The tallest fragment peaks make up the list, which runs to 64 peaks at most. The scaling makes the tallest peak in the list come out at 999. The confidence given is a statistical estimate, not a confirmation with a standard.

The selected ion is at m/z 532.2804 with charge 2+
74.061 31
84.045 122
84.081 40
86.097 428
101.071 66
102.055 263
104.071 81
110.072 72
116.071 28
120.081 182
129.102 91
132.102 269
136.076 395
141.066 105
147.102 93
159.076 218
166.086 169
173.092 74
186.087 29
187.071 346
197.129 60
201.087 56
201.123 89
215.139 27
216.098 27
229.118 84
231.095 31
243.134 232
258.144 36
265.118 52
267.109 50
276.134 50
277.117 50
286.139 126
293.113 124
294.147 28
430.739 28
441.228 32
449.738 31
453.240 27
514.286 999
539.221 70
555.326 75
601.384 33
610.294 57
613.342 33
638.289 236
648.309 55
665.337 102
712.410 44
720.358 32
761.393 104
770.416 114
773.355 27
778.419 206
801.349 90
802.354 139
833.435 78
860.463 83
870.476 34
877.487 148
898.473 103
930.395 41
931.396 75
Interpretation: GEVLRTNQF
ID confidence: confident
Alternatives: none in contention
Modifications: none; Formula: C46H74N14O15; Calculated mass: 1062.5458 Da; Precursor error: +0.4 ppm; Share of listed intensity explained: 44%; Backbone bonds with an ion: 6 of 8; Protein match: Endoplasmic reticulum-Golgi intermediate compartment protein 3 (ERGIC3, Q9Y282); Position in protein: 292-300; Observed mass: 1062.546 Da; Order taken from the database: G1-E2, T6-N7
Fragment matches:
74.061	immonium T
84.045	immonium E-18
86.097	immonium L/I
101.071	immonium Q
102.055	immonium E
120.081	immonium F
159.076	a(2)
166.086	y(1)
187.071	b(2)
258.144	a(3)
276.134	y(2)-18
277.117	y(2)-17
286.139	b(3)
294.147	y(2)
430.739	y(7)-17^2
441.228	b(8)-17^2
449.738	b(8)^2
555.326	b(5)
648.309	y(5)-17
665.337	y(5)
761.393	y(6)-17
770.416	b(7)
778.419	y(6)
860.463	y(7)-17
870.476	a(8)
877.487	y(7)
898.473	b(8)
Probably co-isolated: HEQSGVYEL (2+), giving y(1) 132.102, b(2) 267.109, b(5) 539.221, b(6) 638.289, b(7) 801.349, b(8) 930.395

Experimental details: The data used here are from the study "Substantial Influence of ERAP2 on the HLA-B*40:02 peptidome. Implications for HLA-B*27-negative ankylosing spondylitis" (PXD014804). The analysed material came from Homo sapiens. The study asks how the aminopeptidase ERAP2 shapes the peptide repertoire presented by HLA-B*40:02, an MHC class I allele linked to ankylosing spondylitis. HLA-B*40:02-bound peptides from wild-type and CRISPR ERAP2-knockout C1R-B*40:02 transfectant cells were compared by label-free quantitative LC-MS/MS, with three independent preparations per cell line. Sample details: strain: HMy2.C1R transfected with HLA-B*40:02; material: B lymphoblastoid cells; extract: HLA class I-bound peptides (W6/32 immunoaffinity, acid elution). The workflow contained no protease digestion step. For these measurements the instrument was Q Exactive and fragmentation was done by HCD.